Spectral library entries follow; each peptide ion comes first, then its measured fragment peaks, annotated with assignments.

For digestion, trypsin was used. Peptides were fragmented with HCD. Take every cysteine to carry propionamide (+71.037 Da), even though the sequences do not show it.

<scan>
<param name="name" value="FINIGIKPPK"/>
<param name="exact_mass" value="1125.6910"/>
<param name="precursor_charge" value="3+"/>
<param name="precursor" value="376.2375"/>
<Mz>84.045 84.081 86.091 86.097 88.040 103.054 120.081 129.102 130.086 136.076 141.102 143.118 147.113 155.118 171.112 173.128 175.118 183.112 191.118 200.139 211.107 219.149 228.134 233.165 244.165 261.159 285.156 323.208 326.125 341.218 348.138 354.637 360.989 396.261 469.313 506.308 639.417 752.500 762.487 866.539</Mz>
<relInt>3 11 2 63 3 2 100 16 3 2 2 3 6 3 2 3 4 5 2 30 2 5 18 24 6 3 3 5 13 36 3 19 5 2 4 7 23 4 2 2</relInt>
<ion>"" "K-NH3 immonium" "" "L/I immonium" "" "" "F immonium" "y1-H2O" "y1-NH3" "" "" "" "y1" "" "y3++" "" "" "" "" "internal IN-CO" "" "" "internal IN" "a2" "y2" "b2" "internal NIG" "y3-H2O" "" "y3" "" "" "" "internal GIKP" "y4" "" "y6" "y7" "" "y8"</ion>
</scan>
Est. probability: 99%